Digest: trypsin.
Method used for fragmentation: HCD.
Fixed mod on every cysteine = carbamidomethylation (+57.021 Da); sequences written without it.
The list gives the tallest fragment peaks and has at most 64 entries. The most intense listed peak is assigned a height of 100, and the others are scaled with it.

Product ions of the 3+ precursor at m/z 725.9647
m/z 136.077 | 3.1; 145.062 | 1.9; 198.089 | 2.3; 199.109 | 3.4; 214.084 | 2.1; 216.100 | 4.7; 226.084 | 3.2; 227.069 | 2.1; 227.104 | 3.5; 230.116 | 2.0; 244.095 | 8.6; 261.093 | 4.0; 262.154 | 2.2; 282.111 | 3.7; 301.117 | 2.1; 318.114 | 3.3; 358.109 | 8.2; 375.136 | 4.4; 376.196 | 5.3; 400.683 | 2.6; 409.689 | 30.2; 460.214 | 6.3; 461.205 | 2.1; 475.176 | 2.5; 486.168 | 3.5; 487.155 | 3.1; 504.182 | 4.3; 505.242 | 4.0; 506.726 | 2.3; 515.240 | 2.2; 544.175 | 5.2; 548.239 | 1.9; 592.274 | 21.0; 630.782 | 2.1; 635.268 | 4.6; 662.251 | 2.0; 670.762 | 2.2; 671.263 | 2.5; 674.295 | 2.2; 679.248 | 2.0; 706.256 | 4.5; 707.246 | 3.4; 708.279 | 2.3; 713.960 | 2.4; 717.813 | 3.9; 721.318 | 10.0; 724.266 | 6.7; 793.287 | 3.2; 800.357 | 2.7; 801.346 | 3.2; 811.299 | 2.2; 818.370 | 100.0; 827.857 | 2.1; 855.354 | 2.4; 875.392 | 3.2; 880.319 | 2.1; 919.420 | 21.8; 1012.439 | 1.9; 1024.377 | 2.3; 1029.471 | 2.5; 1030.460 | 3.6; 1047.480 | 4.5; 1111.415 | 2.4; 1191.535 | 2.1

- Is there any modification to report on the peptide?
  None.

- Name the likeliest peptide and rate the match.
  QDMEGYSSSGSQTPESENSR (very high, 99%)

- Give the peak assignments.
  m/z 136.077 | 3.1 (immonium Y); 145.062 | 1.9 (SG internal); 198.089 | 2.3 (unassigned); 199.109 | 3.4 (TP internal); 214.084 | 2.1 (unassigned); 216.100 | 4.7 (a2); 226.084 | 3.2 (b2-H2O); 227.069 | 2.1 (b2-NH3); 227.104 | 3.5 (PE internal); 230.116 | 2.0 (QT internal); 244.095 | 8.6 (b2); 261.093 | 4.0 (ME internal); 262.154 | 2.2 (y2); 282.111 | 3.7 (unassigned); 301.117 | 2.1 (unassigned); 318.114 | 3.3 (MEG internal); 358.109 | 8.2 (b3-NH3); 375.136 | 4.4 (b3); 376.196 | 5.3 (y3); 400.683 | 2.6 (y7-H2O++); 409.689 | 30.2 (y7++); 460.214 | 6.3 (y8++); 461.205 | 2.1 (unassigned); 475.176 | 2.5 (unassigned); 486.168 | 3.5 (b4-H2O); 487.155 | 3.1 (b4-NH3); 504.182 | 4.3 (b4); 505.242 | 4.0 (y4); 506.726 | 2.3 (unassigned); 515.240 | 2.2 (y9-H2O++); 544.175 | 5.2 (b5-NH3); 548.239 | 1.9 (unassigned); 592.274 | 21.0 (y5); 630.782 | 2.1 (y12-H2O++); 635.268 | 4.6 (unassigned); 662.251 | 2.0 (unassigned); 670.762 | 2.2 (unassigned); 671.263 | 2.5 (unassigned); 674.295 | 2.2 (y13-H2O++); 679.248 | 2.0 (unassigned); 706.256 | 4.5 (b6-H2O); 707.246 | 3.4 (b6-NH3); 708.279 | 2.3 (unassigned); 713.960 | 2.4 (unassigned); 717.813 | 3.9 (y14-H2O++); 721.318 | 10.0 (y6); 724.266 | 6.7 (b6); 793.287 | 3.2 (b7-H2O); 800.357 | 2.7 (y7-H2O); 801.346 | 3.2 (y7-NH3); 811.299 | 2.2 (b7); 818.370 | 100.0 (y7); 827.857 | 2.1 (y16-H2O++); 855.354 | 2.4 (unassigned); 875.392 | 3.2 (unassigned); 880.319 | 2.1 (b8-H2O); 919.420 | 21.8 (y8); 1012.439 | 1.9 (unassigned); 1024.377 | 2.3 (b10-H2O); 1029.471 | 2.5 (y9-H2O); 1030.460 | 3.6 (y9-NH3); 1047.480 | 4.5 (y9); 1111.415 | 2.4 (b11-H2O); 1191.535 | 2.1 (y11)

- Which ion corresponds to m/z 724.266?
  m/z 724.266 is assigned as b6, that is, the first 6 residues (QDMEGY), charge 1+.

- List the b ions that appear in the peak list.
  b2, b3, b4, b6 and b7.

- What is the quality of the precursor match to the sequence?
  The deviation from the calculated m/z of 725.9626 is +3.0 ppm.

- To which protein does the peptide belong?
  GRAM domain-containing protein 2B (GRAMD2B, Q96HH9), residues 263 to 282.